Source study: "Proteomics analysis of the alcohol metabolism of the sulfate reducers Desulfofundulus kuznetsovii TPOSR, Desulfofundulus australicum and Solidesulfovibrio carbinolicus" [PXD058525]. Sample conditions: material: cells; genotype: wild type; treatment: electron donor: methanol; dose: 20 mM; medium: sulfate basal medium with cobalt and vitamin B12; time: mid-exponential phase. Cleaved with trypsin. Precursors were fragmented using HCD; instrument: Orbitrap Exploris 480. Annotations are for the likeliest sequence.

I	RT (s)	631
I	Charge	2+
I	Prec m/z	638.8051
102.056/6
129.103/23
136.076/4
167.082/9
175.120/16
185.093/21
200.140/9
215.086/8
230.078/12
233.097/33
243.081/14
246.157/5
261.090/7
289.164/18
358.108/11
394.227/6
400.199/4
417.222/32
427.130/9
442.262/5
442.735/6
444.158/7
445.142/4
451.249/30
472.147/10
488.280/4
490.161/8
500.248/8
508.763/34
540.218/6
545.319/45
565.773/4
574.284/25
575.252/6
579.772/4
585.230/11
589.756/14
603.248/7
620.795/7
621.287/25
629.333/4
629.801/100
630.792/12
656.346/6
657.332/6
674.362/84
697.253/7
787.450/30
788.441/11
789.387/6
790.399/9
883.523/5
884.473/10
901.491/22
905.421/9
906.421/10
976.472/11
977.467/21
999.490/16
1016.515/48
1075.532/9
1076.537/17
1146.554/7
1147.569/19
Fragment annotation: 629.801 [parent-18^2+], 674.362 [y5], 1016.515 [y8], 545.319 [y4], 508.763 [y8^2+], 233.097 [a2], 417.222 [y3], 787.450 [y6], 451.249 [y7^2+], 574.284 [y9^2+], 901.491 [y7], 1147.569 [y9], 289.164 [y2], 999.490 [y8-17], 175.120 [y1], 243.081 [b2-18], 230.078 [int. DN], 358.108 [b3-18], 500.248 [y8-17^2+], 490.161 [b4], 261.090 [b2], 603.248 [b5], 102.056 [a1], 442.735 [y7-17^2+], 657.332 [y5-17], 394.227 [y6^2+], 656.346 [y5-18], 575.252 [a5], 400.199 [y3-17], 565.773 [y9-17^2+]
Ranked matches:
  EMDNLEKQNR, 0.99
Modified residues: none
Precursor mass error: +6.2 ppm
Cleavages seen: 9 of 9
Order not shown by the fragments: none